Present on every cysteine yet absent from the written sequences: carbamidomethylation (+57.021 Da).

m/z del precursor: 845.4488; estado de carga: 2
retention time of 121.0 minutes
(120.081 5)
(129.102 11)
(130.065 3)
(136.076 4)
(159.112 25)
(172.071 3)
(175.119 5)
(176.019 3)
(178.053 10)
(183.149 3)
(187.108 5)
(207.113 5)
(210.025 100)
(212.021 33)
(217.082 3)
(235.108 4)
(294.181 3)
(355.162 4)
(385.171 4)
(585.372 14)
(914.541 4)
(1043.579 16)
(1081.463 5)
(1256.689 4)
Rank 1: SFAQNVELTDPILSR [highly likely, 90%]
Mods: none
Chemical formula: C74H120N20O25
Calculated monoisotopic mass: 1688.8733 Da
Intensity explained: 21%
Bonds covered: 6 of 14
Measured neutral mass: 1688.883 Da
Order not fixed by the main ion series: S1-F2, A3-Q4, N5-V6, L8-D10, P11-S14
What each peak is: 120.081 immonium F | 175.119 y1 | 207.113 a2 | 235.108 b2 | 585.372 y5 | 914.541 y8 | 1043.579 y9 | 1256.689 y11

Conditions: Sample origin: Arabidopsis thaliana. Experimental condition: strain: Col-0; material: flower buds. The sample was digested using trypsin. Spectrometer: Q Exactive.